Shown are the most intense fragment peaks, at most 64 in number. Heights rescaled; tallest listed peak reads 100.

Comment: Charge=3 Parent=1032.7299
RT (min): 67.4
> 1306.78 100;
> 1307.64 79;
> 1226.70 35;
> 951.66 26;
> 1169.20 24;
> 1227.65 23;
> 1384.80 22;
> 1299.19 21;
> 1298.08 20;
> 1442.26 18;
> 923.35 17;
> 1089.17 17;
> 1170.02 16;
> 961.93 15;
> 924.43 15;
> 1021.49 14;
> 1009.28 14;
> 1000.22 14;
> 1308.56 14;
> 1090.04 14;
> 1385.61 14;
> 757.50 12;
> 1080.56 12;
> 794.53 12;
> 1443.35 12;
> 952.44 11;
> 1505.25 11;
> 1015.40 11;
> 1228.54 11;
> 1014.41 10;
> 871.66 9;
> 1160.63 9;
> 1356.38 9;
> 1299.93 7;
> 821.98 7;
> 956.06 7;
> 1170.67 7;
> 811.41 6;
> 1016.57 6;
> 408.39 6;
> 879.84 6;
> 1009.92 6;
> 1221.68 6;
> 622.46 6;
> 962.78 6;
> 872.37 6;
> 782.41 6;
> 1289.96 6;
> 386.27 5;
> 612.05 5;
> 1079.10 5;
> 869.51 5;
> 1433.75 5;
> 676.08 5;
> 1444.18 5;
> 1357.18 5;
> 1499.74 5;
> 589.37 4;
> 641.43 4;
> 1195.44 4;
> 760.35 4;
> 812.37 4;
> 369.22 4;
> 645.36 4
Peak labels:
mz,ion
794.53,y6
1221.68,y10
676.08,y11^2+ +E
757.50,y12^2+ +Y
821.98,y13^2+ +E
879.84,y14^2+ +D
951.66,y16^2+ +GS
1009.28,y17^2+ +D
1089.17,y18^2+ +C(+57.02)
1169.20,y19^2+ +C(+57.02)
1226.70,y20^2+ +D
1306.78,y21^2+ +C(+57.02)
871.66,y21^3+
1356.38,y22^2+ +V
1384.80,y23^2+ +G
1442.26,y24^2+ +D
961.93,y24^3+
386.27,b4
645.36,b6 +VC(+57.02)
760.35,b7 +D
1080.56,b9 +C(+57.02)C(+57.02)
1195.44,b10 +D
369.22,b4-17
923.35,y15^2+ or y7
Assignment: VNDGVC(+57.02)DC(+57.02)C(+57.02)DGSDEYEGKIEC(+57.02)VNNC(+57.02)K, probability 0.99
Mods: carbamidomethylation on C6, carbamidomethylation on C8, carbamidomethylation on C9, carbamidomethylation on C21 and carbamidomethylation on C25
Calculated monoisotopic mass: 3095.1671 Da
Mass error: +0.2 ppm
Explained intensity: 47%
Backbone bonds with an ion: 15 of 25
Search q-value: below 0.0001
Neutral mass: 3095.168 Da

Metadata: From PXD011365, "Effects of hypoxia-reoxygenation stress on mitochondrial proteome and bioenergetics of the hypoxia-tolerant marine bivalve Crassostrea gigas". The sample under study is from Magallana gigas. The sample: material: gill mitochondria; extract: phosphoprotein-enriched mitochondrial proteins. Proteolysis was carried out with trypsin. Note that fragmentation was by CID. Low-resolution MS/MS; allow 0.5 m/z on fragment masses.